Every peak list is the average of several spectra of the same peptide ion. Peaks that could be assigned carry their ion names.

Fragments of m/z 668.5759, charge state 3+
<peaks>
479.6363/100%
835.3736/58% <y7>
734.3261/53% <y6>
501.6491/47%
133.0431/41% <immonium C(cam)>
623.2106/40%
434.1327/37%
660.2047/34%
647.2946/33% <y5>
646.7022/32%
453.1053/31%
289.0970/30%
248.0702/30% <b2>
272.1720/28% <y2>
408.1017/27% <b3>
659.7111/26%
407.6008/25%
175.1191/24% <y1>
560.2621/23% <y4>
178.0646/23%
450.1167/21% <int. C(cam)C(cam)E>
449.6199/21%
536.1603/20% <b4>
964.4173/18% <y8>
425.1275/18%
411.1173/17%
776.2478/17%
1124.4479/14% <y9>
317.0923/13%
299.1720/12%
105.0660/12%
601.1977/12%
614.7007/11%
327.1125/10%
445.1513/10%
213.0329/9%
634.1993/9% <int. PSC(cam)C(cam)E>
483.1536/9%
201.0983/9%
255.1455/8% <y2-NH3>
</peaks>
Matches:
  SC(cam)C(cam)QPSC(cam)C(cam)ETSSC(cam)QPR [0.99]
Mods: carbamidomethylation on C2, carbamidomethylation on C3, carbamidomethylation on C7, carbamidomethylation on C8 and carbamidomethylation on C13; Calculated mass: 2002.7060 Da; Explained intensity: 40%; Bonds covered: 11 of 15; Protein match: Keratin-associated protein 1-1 (KRTAP1-1, Q07627); Species: Homo sapiens

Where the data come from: Taxon: Homo sapiens. MS/MS fragmentation: HCD.